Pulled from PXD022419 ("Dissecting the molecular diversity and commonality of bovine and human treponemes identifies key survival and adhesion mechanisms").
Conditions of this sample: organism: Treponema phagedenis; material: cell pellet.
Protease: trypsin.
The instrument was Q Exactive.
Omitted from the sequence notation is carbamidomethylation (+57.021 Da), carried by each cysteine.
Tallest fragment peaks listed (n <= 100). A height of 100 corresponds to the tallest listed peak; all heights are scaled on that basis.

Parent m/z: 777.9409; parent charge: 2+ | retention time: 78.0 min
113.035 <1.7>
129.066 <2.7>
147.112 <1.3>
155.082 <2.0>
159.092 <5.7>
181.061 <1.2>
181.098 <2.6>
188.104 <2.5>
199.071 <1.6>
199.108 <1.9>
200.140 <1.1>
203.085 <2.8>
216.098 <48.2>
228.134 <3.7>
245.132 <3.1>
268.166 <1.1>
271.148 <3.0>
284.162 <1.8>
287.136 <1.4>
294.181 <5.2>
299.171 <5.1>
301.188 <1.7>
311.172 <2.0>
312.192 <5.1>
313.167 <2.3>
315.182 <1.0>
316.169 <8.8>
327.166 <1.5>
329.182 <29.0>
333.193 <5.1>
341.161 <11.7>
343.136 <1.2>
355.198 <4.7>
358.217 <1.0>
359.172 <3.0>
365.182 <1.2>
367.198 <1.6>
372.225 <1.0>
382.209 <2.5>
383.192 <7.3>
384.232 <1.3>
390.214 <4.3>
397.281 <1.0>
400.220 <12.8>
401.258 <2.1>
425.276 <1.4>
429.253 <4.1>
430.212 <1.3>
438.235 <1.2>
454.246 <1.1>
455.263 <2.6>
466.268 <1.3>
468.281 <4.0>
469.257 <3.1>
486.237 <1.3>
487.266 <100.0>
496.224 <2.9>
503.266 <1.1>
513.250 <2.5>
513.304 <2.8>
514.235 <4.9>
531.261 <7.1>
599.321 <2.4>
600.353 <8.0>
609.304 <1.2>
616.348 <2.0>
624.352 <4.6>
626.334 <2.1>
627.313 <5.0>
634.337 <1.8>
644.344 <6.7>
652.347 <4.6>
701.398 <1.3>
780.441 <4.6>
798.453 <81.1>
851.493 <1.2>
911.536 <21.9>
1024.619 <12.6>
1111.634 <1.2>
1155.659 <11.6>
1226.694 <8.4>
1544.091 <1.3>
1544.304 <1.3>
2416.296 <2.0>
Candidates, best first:
1. TNLAMLIPTLPGWK (confidence 50%)
2. TNLAMLIPTIPGWK (confidence 50%)
Precursor neutral mass: 1553.867 Da
Marked peaks for the first candidate: 147.112 is y1+ | 155.082 is internal PG | 159.092 is Imm-W | 181.098 is internal PT-H2O | 188.104 is a2+ | 199.071 is b2-NH3+ | 199.108 is internal PT | 200.140 is internal NL-CO | 203.085 is internal AM | 216.098 is b2+ | 228.134 is internal NL | 245.132 is internal ML | 268.166 is internal LPG | 294.181 is internal IPT-H2O | 299.171 is internal NLA | 301.188 is a3+ | 311.172 is b3-H2O+ | 312.192 is internal IPT | 315.182 is y2-H2O+ | 316.169 is y2-NH3+ | 329.182 is b3+ | 333.193 is y2+ | 341.161 is internal PGW | 358.217 is internal MLI | 372.225 is a4+ | 382.209 is b4-H2O+ | 383.192 is b4-NH3+ | 390.214 is y3+ | 400.220 is b4+ | 425.276 is internal LIPT | 429.253 is internal LAML | 430.212 is internal NLAM | 454.246 is internal LPGW | 466.268 is internal PTLPG | 469.257 is y4-H2O+ | 487.266 is y4+ | 503.266 is a5+ | 513.250 is b5-H2O+ | 514.235 is b5-NH3+ | 531.261 is b5+ | 600.353 is y5+ | 616.348 is a6+ | 626.334 is b6-H2O+ | 627.313 is b6-NH3+ | 644.344 is b6+ | 652.347 is internal PTLPGW | 701.398 is y6+ | 780.441 is y7-H2O+ | 798.453 is y7+ | 911.536 is y8+ | 1024.619 is y9+ | 1155.659 is y10+ | 1226.694 is y11+